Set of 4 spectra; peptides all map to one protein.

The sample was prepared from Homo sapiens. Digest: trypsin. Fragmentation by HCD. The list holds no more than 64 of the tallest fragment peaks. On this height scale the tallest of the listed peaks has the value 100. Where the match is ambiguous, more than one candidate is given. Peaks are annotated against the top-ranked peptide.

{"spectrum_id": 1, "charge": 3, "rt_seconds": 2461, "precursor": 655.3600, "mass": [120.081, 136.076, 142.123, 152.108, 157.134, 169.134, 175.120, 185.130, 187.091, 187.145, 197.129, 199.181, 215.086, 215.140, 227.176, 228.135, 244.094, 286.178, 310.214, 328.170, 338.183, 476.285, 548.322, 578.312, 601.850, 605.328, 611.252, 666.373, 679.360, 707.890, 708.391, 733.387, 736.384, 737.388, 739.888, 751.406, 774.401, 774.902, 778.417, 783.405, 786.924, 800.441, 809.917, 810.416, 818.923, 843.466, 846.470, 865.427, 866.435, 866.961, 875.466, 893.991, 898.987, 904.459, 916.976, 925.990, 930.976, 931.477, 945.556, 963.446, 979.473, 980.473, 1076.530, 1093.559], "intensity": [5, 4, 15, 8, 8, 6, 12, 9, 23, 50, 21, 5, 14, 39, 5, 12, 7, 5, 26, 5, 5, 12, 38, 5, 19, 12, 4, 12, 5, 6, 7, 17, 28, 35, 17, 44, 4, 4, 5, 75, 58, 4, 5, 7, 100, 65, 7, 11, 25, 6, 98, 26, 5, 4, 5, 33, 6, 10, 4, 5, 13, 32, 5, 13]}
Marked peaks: {"175.120": "y1 +R", "476.285": "y4 +TIS", "605.328": "y5 +E", "733.387": "y6 +Q", "846.470": "y7 +L", "601.850": "y10++ +TRV", "666.373": "y11++ +E", "739.888": "y12++ +M(ox)", "783.405": "y13++ +S", "818.923": "y14++ +A", "875.466": "y15++ +L", "925.990": "y16++ +T", "215.140": "b2 +LT", "707.890": "y12-CH4SO++", "751.406": "y13-CH4SO++", "774.401": "y13-H2O++", "786.924": "y14-CH4SO++", "809.917": "y14-H2O++", "810.416": "y14-NH3++", "843.466": "y15-CH4SO++", "866.961": "y15-NH3++", "893.991": "y16-CH4SO++", "916.976": "y16-H2O++", "197.129": "b2-H2O", "310.214": "b3-H2O", "736.384": "b13-NH3++", "187.145": "a2", "157.134": "internal-LA-CO", "185.130": "internal-LA", "286.178": "internal-TLA", "708.391": "y12-CH4SO++ 13C", "774.902": "y13-H2O++ 13C"}
Best hit: LTLASM(ox)ETRVLQETISR
How sure: confident

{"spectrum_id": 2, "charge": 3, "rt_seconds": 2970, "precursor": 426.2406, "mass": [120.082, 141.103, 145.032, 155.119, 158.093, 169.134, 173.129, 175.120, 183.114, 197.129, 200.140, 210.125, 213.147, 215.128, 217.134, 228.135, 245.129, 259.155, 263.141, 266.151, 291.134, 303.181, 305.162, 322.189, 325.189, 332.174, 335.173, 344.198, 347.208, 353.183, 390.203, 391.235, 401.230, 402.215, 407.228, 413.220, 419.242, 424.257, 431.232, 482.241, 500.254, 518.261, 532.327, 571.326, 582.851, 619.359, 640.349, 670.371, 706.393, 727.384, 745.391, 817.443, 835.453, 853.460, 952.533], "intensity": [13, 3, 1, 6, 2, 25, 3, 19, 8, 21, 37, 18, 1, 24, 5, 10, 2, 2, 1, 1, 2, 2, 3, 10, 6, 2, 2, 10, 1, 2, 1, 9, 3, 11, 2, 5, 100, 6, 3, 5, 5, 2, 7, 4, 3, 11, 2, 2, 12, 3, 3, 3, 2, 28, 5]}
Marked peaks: {"175.120": "y1 +R", "322.189": "y2 +F", "419.242": "y3 +P", "210.125": "y3++", "532.327": "y4 +L", "619.359": "y5 +S", "706.393": "y6 +S", "853.460": "y7 +F", "952.533": "y8 +V", "228.135": "b2 +NL", "325.189": "b3 +P", "424.257": "b4 +V", "571.326": "b5 +F", "745.391": "b7 +SS", "158.093": "y1-NH3", "305.162": "y2-NH3", "401.230": "y3-H2O", "402.215": "y3-NH3", "835.453": "y7-H2O", "407.228": "b4-NH3", "640.349": "b6-H2O", "727.384": "b7-H2O", "200.140": "a2", "169.134": "internal-PV-CO", "197.129": "internal-PV", "217.134": "internal-PF-CO", "245.129": "internal-PF", "344.198": "internal-PVF", "431.232": "internal-PVFS", "518.261": "internal-PVFSS", "120.082": "immonium F"}
Best hit: NLPVFSSLPFR
How sure: confident

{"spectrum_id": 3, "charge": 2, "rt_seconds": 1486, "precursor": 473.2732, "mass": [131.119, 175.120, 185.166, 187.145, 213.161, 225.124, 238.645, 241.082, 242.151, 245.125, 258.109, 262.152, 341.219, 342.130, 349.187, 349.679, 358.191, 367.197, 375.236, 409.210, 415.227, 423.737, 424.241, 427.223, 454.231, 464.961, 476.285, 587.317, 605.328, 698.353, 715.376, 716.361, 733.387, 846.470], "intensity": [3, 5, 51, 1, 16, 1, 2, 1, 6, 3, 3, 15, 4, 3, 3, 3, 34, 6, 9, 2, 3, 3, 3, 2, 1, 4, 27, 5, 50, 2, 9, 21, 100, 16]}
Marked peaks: {"175.120": "y1 +R", "262.152": "y2 +S", "375.236": "y3 +I", "476.285": "y4 +T", "238.645": "y4++", "605.328": "y5 +E", "733.387": "y6 +Q", "367.197": "y6++", "846.470": "y7 +L", "423.737": "y7++", "213.161": "b2 +VL", "341.219": "b3 +Q", "245.125": "y2-NH3", "587.317": "y5-H2O", "715.376": "y6-H2O", "716.361": "y6-NH3", "358.191": "y6-H2O++", "415.227": "y7-NH3++", "185.166": "a2", "242.151": "internal-LQ", "258.109": "internal-QE"}
Best hit: VLQETISR
How sure: confident

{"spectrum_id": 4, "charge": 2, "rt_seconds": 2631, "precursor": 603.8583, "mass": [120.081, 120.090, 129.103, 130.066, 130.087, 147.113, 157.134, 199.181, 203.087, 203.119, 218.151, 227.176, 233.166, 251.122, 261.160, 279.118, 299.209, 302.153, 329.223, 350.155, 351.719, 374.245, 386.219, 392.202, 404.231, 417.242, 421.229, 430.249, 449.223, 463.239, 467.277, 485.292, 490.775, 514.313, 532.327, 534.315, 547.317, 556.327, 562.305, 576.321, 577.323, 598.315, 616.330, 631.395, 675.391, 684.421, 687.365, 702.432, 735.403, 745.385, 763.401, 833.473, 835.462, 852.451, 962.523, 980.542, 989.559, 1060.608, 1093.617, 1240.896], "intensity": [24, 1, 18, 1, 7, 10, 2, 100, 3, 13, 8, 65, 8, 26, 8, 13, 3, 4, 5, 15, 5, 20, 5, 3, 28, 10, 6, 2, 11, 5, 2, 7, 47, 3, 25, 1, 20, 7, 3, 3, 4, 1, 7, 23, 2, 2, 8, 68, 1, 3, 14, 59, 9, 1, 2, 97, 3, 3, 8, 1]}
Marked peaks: {"147.113": "y1 +K", "218.151": "y2 +A", "404.231": "y3 +W", "532.327": "y4 +K", "631.395": "y5 +V", "702.432": "y6 +A", "351.719": "y6++", "833.473": "y7 +M", "417.242": "y7++", "980.542": "y8 +F", "490.775": "y8++", "1093.617": "y9 +L", "547.317": "y9++", "227.176": "b2 +LL", "374.245": "b3 +F", "576.321": "b5 +MA", "675.391": "b6 +V", "989.559": "b8 +KW", "1060.608": "b9 +A", "129.103": "y1-H2O", "130.087": "y1-NH3", "386.219": "y3-H2O", "514.313": "y4-H2O", "199.181": "a2", "203.087": "internal-MA", "233.166": "internal-LF-CO", "251.122": "internal-FM-CO", "261.160": "internal-LF", "279.118": "internal-FM", "299.209": "internal-AVK", "302.153": "internal-MAV", "350.155": "internal-FMA", "392.202": "internal-LFM", "430.249": "internal-MAVK", "449.223": "internal-FMAV", "463.239": "internal-LFMA", "485.292": "internal-AVKW", "120.081": "immonium F"}
Best hit: LLFMAVKWAK
How sure: confident

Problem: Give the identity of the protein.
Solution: Photoreceptor-specific nuclear receptor (NR2E3, Q9Y5X4).

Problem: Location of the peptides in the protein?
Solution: LLFMAVKWAK (227-236), NLPVFSSLPFR (237-247), LTLASMETRVLQETISR (293-309), VLQETISR (302-309).

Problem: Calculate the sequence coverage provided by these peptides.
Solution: A total of 38 of 410 residues (9%).